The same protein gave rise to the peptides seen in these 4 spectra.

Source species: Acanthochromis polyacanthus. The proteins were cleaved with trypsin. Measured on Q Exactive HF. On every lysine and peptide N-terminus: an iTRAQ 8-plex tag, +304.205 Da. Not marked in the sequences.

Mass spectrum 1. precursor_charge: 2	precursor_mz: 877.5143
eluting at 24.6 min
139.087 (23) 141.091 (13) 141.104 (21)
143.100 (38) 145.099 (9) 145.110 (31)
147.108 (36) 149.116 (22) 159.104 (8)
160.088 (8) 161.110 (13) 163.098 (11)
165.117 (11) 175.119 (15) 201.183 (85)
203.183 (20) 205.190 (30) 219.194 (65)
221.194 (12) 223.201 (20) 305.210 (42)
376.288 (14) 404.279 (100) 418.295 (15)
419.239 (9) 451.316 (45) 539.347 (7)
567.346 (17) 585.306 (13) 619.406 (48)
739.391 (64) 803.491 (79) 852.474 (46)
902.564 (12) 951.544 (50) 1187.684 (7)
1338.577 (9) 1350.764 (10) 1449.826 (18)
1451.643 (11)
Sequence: VYGDIVPSPAK
Chance of being right: 0.99
Peak labels:
139.087 (23) [?] 141.091 (13) [?] 141.104 (21) [?]
143.100 (38) [?] 145.099 (9) [?] 145.110 (31) [?]
147.108 (36) [?] 149.116 (22) [?] 159.104 (8) [?]
160.088 (8) [?] 161.110 (13) [?] 163.098 (11) [?]
165.117 (11) [?] 175.119 (15) [?] 201.183 (85) [?]
203.183 (20) [?] 205.190 (30) [?] 219.194 (65) [?]
221.194 (12) [?] 223.201 (20) [?] 305.210 (42) [intact tag]
376.288 (14) [a1] 404.279 (100) [b1] 418.295 (15) [?]
419.239 (9) [?] 451.316 (45) [y1] 539.347 (7) [a2]
567.346 (17) [b2] 585.306 (13) [?] 619.406 (48) [y3]
739.391 (64) [b4] 803.491 (79) [y5] 852.474 (46) [b5]
902.564 (12) [y6] 951.544 (50) [b6] 1187.684 (7) [y9]
1338.577 (9) [?] 1350.764 (10) [y10] 1449.826 (18) [?]
1451.643 (11) [?]

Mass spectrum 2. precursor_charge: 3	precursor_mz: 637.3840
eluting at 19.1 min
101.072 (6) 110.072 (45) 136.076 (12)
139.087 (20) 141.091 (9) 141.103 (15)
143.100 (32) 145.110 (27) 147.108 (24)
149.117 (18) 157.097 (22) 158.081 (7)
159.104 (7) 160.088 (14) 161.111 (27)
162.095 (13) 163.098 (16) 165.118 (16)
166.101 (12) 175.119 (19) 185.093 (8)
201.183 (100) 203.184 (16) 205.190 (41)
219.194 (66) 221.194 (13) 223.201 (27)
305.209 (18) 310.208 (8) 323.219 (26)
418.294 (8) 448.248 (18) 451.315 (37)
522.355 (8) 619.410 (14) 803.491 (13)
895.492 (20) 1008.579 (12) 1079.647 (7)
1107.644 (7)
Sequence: RVYGDIVPSPAK
Chance of being right: 0.99
Peak labels:
101.072 (6) [?] 110.072 (45) [?] 136.076 (12) [Imm-Y]
139.087 (20) [?] 141.091 (9) [?] 141.103 (15) [?]
143.100 (32) [?] 145.110 (27) [?] 147.108 (24) [?]
149.117 (18) [?] 157.097 (22) [?] 158.081 (7) [?]
159.104 (7) [?] 160.088 (14) [?] 161.111 (27) [?]
162.095 (13) [?] 163.098 (16) [?] 165.118 (16) [?]
166.101 (12) [?] 175.119 (19) [?] 185.093 (8) [?]
201.183 (100) [?] 203.184 (16) [?] 205.190 (41) [?]
219.194 (66) [?] 221.194 (13) [?] 223.201 (27) [?]
305.209 (18) [intact tag] 310.208 (8) [y3^2+] 323.219 (26) [?]
418.294 (8) [?] 448.248 (18) [b5^2+] 451.315 (37) [y1]
522.355 (8) [y2] 619.410 (14) [y3] 803.491 (13) [y5]
895.492 (20) [b5] 1008.579 (12) [b6] 1079.647 (7) [a7]
1107.644 (7) [b7]

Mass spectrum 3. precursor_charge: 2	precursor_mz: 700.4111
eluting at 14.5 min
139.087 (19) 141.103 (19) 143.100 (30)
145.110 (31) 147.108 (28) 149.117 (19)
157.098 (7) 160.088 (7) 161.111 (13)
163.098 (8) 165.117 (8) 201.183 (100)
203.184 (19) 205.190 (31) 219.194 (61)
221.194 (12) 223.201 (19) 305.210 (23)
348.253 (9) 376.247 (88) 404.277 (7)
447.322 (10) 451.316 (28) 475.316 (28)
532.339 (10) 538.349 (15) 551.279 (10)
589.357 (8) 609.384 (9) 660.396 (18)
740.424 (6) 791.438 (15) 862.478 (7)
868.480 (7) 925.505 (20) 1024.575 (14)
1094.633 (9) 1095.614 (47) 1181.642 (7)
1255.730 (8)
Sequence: AVGGAMASK
Chance of being right: 0.99
Peak labels:
139.087 (19) [?] 141.103 (19) [?] 143.100 (30) [?]
145.110 (31) [?] 147.108 (28) [?] 149.117 (19) [?]
157.098 (7) [?] 160.088 (7) [?] 161.111 (13) [?]
163.098 (8) [?] 165.117 (8) [?] 201.183 (100) [?]
203.184 (19) [?] 205.190 (31) [?] 219.194 (61) [?]
221.194 (12) [?] 223.201 (19) [?] 305.210 (23) [intact tag]
348.253 (9) [a1] 376.247 (88) [b1] 404.277 (7) [?]
447.322 (10) [a2] 451.316 (28) [y1] 475.316 (28) [b2]
532.339 (10) [b3] 538.349 (15) [y2] 551.279 (10) [?]
589.357 (8) [b4] 609.384 (9) [y3] 660.396 (18) [b5]
740.424 (6) [y4] 791.438 (15) [b6] 862.478 (7) [b7]
868.480 (7) [y6] 925.505 (20) [y7] 1024.575 (14) [y8]
1094.633 (9) [?] 1095.614 (47) [?] 1181.642 (7) [?]
1255.730 (8) [?]

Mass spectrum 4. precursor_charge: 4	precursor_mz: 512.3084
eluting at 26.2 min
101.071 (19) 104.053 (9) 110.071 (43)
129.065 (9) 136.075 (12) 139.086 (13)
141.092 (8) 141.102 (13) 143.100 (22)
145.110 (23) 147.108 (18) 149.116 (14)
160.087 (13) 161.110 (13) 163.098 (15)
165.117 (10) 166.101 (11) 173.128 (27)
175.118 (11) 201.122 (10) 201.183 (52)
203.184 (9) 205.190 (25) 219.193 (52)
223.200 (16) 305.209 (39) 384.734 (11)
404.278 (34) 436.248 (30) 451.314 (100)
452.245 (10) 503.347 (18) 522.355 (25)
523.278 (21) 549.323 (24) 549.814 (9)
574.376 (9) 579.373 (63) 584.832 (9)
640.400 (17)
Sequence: VVHQITDAVSLGAK
Chance of being right: 0.99
Peak labels:
101.071 (19) [Imm-Q] 104.053 (9) [?] 110.071 (43) [Imm-H]
129.065 (9) [?] 136.075 (12) [?] 139.086 (13) [?]
141.092 (8) [?] 141.102 (13) [?] 143.100 (22) [?]
145.110 (23) [?] 147.108 (18) [?] 149.116 (14) [?]
160.087 (13) [?] 161.110 (13) [?] 163.098 (15) [?]
165.117 (10) [?] 166.101 (11) [?] 173.128 (27) [?]
175.118 (11) [?] 201.122 (10) [?] 201.183 (52) [?]
203.184 (9) [?] 205.190 (25) [?] 219.193 (52) [?]
223.200 (16) [?] 305.209 (39) [intact tag] 384.734 (11) [b4^2+]
404.278 (34) [b1] 436.248 (30) [?] 451.314 (100) [y1]
452.245 (10) [?] 503.347 (18) [b2] 522.355 (25) [y2]
523.278 (21) [?] 549.323 (24) [?] 549.814 (9) [?]
574.376 (9) [?] 579.373 (63) [y3] 584.832 (9) [b8^2+]
640.400 (17) [b3]

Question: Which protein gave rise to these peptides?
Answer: Succinate-semialdehyde dehydrogenase (A0A3Q1EYE5).

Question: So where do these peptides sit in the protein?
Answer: RVYGDIVPSPAK (128-139), VYGDIVPSPAK (129-139), AVGGAMASK (279-287), VVHQITDAVSLGAK (347-360).

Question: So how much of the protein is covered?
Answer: 7% of the sequence (35 out of 490 residues).